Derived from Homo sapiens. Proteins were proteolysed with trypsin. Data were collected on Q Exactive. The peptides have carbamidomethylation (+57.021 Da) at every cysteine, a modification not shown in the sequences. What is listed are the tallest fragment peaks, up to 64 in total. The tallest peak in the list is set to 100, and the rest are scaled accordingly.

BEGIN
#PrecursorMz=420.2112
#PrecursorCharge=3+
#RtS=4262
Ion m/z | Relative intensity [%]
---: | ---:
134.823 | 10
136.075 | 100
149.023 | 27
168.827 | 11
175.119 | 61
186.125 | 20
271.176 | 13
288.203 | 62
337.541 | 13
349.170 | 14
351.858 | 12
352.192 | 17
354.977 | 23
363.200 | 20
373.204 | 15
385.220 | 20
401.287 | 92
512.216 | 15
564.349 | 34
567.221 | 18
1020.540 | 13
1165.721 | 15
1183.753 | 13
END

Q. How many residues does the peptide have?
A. Its length is 10 residues.

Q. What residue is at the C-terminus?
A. R = arginine.

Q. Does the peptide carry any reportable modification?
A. Yes, as follows: phosphorylation on S3.

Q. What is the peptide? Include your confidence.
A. KGS(ph)VDQYLLR [confident, 98%]

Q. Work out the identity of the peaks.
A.
- 175.119: y1
- 288.203: y2
- 401.287: y3
- 564.349: y4
- 186.125: b2
- 567.221: b5
- 271.176: y2-NH3
- 136.075: imm. Y

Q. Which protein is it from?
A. E3 ubiquitin-protein ligase RNF169 (RNF169, Q8NCN4), residues 691 to 700.

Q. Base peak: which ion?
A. At m/z 136.075: imm. Y, corresponding to the immonium ion of tyrosine.

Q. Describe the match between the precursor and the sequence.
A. Theoretical m/z 420.2112; mass error -0.1 ppm.